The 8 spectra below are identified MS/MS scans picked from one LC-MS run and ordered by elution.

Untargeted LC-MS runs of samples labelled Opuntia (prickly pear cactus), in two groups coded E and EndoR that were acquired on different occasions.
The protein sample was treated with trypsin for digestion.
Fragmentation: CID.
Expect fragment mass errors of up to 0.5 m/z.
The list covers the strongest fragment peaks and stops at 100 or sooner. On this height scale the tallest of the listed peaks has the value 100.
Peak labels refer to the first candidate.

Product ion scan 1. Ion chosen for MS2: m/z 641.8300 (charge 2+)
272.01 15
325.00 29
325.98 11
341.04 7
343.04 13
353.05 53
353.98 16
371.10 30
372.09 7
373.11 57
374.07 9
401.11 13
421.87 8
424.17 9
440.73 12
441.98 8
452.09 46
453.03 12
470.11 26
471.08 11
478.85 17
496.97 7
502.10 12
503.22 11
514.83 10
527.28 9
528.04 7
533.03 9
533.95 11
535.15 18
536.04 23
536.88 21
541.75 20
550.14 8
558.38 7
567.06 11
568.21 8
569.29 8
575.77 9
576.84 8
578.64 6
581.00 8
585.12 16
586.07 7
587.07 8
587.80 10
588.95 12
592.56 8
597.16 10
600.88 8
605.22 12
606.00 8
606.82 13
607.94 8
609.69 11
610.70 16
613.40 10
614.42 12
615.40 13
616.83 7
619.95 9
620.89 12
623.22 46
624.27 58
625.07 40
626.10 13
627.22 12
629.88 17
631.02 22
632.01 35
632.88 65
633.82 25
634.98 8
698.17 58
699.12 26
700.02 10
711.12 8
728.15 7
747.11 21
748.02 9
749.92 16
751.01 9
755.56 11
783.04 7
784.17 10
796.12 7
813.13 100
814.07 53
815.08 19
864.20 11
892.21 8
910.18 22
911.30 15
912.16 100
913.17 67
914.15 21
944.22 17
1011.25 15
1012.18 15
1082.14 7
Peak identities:
b3 272.01
a4 343.04
b4-H2O 353.05
b4-H2O+i 353.98
b4 371.10
b4+i 372.09
y3 373.11
y3+i 374.07
b5-H2O 452.09
b5-H2O+i 453.03
b5 470.11
b5+i 471.08
y4 502.10
b6-H2O 567.06
b6 585.12
b6+i 586.07
precursor-H2O^2 632.88
y6 698.17
y6+i 699.12
y7-NH3 796.12
y7 813.13
y7+i 814.07
b9-H2O 892.21
b9 910.18
b9+i 911.30
y8 912.16
y8+i 913.17
y9 1011.25
Leading candidate: EAAVVDPVEPEK
Certainty: 99%
Alternative assignments: none found
Mods: none; Formula: C56H91N13O21; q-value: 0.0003

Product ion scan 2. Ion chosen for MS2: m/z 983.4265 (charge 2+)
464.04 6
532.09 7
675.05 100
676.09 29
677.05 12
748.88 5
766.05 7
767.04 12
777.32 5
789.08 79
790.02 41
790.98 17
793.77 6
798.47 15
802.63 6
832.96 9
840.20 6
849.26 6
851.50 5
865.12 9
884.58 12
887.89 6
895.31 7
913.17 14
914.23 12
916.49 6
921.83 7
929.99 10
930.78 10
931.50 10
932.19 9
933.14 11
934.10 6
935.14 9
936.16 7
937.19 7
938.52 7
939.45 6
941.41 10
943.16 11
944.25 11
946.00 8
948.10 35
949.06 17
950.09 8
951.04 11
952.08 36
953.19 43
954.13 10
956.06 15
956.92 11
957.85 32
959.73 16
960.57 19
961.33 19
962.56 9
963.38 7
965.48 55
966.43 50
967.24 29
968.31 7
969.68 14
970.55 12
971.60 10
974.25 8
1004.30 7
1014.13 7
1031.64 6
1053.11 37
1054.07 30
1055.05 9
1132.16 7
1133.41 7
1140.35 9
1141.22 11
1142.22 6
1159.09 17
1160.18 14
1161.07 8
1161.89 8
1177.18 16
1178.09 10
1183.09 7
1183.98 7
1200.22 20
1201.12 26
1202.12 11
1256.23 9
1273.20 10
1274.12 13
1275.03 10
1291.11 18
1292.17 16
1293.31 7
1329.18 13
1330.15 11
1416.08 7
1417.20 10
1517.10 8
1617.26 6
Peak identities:
y4 464.04
b5-H2O 532.09
y6 675.05
y6+i 676.09
b7 766.05
y7 789.08
y7+i 790.02
b8 913.17
y8-NH3 935.14
y8 952.08
precursor-H2O^2 974.25
b9 1014.13
y9 1053.11
y9+i 1054.07
b10 1177.18
b10+i 1178.09
y10 1200.22
b11-H2O 1273.20
y11 1329.18
y11+i 1330.15
b14 1617.26
Leading candidate: YGLDTSEFTYNPNDSSR
Certainty: 98%
Alternative assignments: none found
Mods: none; Formula: C84H120N22O33; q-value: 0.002

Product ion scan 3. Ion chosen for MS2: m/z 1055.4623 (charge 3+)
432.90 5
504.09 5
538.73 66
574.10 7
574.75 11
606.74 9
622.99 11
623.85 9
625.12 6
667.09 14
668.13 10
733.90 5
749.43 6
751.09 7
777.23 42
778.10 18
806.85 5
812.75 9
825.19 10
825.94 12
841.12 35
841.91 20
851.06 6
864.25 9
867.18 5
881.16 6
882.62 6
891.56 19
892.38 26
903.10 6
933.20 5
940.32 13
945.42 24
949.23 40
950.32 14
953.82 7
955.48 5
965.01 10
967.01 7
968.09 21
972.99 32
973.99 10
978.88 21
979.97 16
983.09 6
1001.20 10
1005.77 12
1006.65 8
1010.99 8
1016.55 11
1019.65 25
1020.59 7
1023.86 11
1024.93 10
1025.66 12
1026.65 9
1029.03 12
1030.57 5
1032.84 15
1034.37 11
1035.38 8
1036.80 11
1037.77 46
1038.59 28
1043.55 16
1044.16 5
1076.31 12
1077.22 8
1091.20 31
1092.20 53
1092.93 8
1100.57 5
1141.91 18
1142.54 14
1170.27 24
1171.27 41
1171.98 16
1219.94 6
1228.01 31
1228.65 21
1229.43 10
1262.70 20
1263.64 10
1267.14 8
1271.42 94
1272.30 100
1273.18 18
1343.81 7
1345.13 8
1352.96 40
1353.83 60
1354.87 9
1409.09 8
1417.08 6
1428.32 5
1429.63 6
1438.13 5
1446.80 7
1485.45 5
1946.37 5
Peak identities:
y7^2 432.90
y9^2 538.73
y14^2 777.23
y15^2 812.75
b7 825.19
b17-H2O^2 825.94
y16^2 841.12
b8-H2O or y7 864.25
y17^2 892.38
y27^3 945.42
y18^2 949.23
b19-H2O^2 965.01
y28^3 978.88
y9 1076.31
y9+i 1077.22
y21^2 1091.20
y22^2 or b23-H2O^2 1141.91
y24^2 1228.01
y25-H2O^2 1262.70
y25^2 1271.42
y26^2 1352.96
y27^2 1417.08
b28-H2O^2 1438.13
Leading candidate: DDTQYSDGTGNLDTGAGYDAAPDIDHLNPR
Certainty: 99%
Alternative assignments: none found
Mods: none; Formula: C131H194N38O54; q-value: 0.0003

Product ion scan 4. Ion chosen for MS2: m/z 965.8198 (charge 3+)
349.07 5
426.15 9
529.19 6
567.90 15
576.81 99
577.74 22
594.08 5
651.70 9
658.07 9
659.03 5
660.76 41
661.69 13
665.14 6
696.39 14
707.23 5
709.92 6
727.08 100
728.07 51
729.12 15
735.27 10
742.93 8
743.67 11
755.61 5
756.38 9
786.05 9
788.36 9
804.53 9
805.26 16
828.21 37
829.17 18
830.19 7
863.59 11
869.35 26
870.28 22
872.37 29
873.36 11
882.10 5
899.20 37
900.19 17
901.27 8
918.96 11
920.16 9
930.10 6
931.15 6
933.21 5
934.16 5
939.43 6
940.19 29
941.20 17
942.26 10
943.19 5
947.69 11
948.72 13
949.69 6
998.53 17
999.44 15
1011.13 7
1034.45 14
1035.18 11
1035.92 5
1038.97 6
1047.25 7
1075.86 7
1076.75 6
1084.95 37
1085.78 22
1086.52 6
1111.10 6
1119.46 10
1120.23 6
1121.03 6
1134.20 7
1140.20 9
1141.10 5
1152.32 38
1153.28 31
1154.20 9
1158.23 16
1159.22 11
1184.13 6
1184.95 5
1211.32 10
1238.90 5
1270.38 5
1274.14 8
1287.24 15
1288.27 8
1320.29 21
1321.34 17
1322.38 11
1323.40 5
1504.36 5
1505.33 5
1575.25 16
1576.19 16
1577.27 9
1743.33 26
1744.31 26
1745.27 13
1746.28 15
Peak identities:
y3 349.07
b6 529.19
y12^2 576.81
b7 658.07
b7+i 659.03
y14^2 660.76
y15^2 696.39
y7 727.08
y7+i 728.07
b16-H2O^2 743.67
b17^2 788.36
y17^2 805.26
y8 828.21
y8+i 829.17
y18^2 869.35
b19^2 872.37
y9-NH3 882.10
y9 899.20
y9+i 900.19
y19^2 918.96
b11-H2O or b21-H2O^2 940.19
y10 or b22^2 998.53
b23^2 1034.45
y22^2 1047.25
b24-H2O^2 1075.86
b24^2 1084.95
y24^2 1119.46
y12 1152.32
y12+i 1153.28
b13 1158.23
b13+i 1159.22
y25^2 1184.13
b28^2 1274.14
b14 1287.24
b14+i 1288.27
y14 1320.29
y14+i 1321.34
b16 1504.36
b16+i 1505.33
Leading candidate: ISGVTAEGSGVTVEGC[Carbamidomethyl]APAPGVATPPLADSK
Certainty: 99%
Alternative assignments: none found
Mods: carbamidomethylation on C16; Formula: C123H203N33O45S; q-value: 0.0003

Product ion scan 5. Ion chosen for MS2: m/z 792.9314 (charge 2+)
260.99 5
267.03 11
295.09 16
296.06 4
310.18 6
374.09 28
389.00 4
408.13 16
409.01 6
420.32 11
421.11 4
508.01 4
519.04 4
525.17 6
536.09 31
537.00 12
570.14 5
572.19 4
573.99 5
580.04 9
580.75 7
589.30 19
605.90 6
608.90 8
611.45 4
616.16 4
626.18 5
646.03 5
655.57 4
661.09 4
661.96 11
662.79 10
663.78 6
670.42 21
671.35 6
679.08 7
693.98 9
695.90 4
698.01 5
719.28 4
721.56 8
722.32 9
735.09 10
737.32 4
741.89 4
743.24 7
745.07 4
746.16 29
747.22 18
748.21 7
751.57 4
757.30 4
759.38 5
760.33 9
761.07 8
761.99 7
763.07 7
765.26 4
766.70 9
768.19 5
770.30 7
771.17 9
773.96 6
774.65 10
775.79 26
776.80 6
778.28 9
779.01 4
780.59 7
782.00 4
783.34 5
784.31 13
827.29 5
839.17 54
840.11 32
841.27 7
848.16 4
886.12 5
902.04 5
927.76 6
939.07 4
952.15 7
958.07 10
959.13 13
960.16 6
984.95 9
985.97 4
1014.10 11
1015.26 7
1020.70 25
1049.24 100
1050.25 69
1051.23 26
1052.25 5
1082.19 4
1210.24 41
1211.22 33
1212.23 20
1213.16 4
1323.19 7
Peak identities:
a2 267.03
b2 295.09
y3 374.09
b3 408.13
y8^2 420.32
a4 508.01
b4-NH3 519.04
b4 536.09
b4+i 537.00
y5 573.99
y11^2 589.30
b5-NH3 616.16
b6 746.16
y8 839.17
y8+i 840.11
y10 1049.24
y10+i 1050.25
Leading candidate: FFLQPLPPAEAAQR
Certainty: 99%
Alternative assignments: none found
Mods: none; Formula: C75H113N19O19; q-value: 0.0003

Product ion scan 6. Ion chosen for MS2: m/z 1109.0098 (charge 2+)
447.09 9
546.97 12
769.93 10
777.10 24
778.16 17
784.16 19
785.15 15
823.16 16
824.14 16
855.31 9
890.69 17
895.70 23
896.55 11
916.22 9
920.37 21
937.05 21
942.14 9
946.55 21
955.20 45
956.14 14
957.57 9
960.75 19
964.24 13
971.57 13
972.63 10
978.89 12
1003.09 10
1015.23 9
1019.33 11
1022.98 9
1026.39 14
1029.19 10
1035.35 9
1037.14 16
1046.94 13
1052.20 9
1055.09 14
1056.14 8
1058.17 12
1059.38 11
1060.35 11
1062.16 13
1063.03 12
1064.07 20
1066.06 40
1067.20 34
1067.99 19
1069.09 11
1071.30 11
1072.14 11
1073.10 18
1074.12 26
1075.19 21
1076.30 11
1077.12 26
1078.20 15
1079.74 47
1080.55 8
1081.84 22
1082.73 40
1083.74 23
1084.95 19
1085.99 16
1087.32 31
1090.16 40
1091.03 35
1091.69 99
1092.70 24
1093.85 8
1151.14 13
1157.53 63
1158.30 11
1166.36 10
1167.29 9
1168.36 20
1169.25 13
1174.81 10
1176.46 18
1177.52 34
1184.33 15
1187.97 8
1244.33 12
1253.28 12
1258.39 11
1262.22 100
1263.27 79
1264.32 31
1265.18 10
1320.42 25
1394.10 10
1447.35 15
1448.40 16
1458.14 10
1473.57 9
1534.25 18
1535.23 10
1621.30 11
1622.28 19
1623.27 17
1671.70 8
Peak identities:
y5 546.97
b7 769.93
y7 823.16
b9-H2O 937.05
b9 955.20
b9+i 956.14
b10 1052.20
y9 1066.06
y9+i 1067.20
b11 1151.14
y11-H2O 1244.33
y11 1262.22
y11+i 1263.27
b13 1394.10
y13 1447.35
y13+i 1448.40
y15 1621.30
Leading candidate: DGYM[Oxidation]ISSGQPVNEYIDSAVR
Certainty: 90%
Alternative assignments: none found
Mods: oxidation on M4; Formula: C94H145N25O35S; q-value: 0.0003

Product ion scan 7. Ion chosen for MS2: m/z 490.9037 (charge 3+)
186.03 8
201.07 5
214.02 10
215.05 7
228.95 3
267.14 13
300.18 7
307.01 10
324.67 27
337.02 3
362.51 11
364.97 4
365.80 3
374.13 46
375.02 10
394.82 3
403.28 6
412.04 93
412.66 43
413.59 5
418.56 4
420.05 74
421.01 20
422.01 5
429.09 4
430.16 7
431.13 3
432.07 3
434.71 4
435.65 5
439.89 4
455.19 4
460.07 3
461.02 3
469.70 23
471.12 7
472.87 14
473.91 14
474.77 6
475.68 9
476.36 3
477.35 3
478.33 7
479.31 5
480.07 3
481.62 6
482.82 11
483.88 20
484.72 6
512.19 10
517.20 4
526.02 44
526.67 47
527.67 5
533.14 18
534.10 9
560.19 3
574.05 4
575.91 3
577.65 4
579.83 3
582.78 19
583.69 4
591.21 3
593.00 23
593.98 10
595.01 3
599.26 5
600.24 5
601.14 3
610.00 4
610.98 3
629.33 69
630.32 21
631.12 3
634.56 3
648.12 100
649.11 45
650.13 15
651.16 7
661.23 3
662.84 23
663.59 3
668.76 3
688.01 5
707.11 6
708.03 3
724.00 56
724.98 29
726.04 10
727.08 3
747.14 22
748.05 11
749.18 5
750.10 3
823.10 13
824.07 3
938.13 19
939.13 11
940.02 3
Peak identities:
b2 214.02
y4^2 267.14
y2 307.01
y5^2 324.67
b6^2 362.51
y6^2 374.13
b7^2 412.04
y3 420.05
y3+i 421.01
b8^2 469.70
y8-H2O^2 512.19
b9^2 526.67
y4 533.14
y4+i 534.10
b10^2 582.78
b5 593.00
b5+i 593.98
y10^2 629.33
y5 648.12
y5+i 649.11
b11^2 662.84
b6 724.00
b6+i 724.98
y6 747.14
y6+i 748.05
b7 823.10
b7+i 824.07
b8 938.13
b8+i 939.13
Leading candidate: NVTDYMVDIIC[Carbamidomethyl]K
Certainty: 99%
Alternative assignments: none found
Mods: carbamidomethylation on C11; Formula: C63H103N15O21S2; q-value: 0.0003

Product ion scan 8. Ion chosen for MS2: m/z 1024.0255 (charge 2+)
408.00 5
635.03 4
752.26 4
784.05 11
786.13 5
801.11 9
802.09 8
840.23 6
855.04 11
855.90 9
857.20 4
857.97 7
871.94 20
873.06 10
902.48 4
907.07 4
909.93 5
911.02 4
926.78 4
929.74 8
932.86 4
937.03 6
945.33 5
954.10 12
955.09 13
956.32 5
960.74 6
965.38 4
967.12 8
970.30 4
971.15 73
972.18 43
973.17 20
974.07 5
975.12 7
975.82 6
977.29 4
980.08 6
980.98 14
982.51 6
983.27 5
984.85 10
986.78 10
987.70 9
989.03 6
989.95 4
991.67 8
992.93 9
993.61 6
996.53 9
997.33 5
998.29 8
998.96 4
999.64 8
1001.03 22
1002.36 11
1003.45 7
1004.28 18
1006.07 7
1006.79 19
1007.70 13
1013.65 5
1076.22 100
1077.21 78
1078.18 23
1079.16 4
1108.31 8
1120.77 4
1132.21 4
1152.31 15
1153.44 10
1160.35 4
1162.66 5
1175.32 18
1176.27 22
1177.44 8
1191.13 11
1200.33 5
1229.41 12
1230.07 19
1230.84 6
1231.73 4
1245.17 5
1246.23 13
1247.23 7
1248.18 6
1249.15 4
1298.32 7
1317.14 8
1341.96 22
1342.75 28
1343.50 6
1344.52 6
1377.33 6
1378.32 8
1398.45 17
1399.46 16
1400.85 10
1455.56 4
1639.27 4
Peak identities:
y3 408.00
b7-NH3 784.05
b7 801.11
b8-NH3 855.04
b8 871.94
b8+i 873.06
b9-NH3 954.10
b9 971.15
b9+i 972.18
y9 1076.22
y9+i 1077.21
y10 1175.32
y11-NH3 1229.41
y11 1246.23
y11+i 1247.23
y12 1377.33
Leading candidate: NLEEALMAVPDLETINFK
Certainty: 90%
Alternative assignments: none found
Mods: none; Formula: C91H147N21O30S; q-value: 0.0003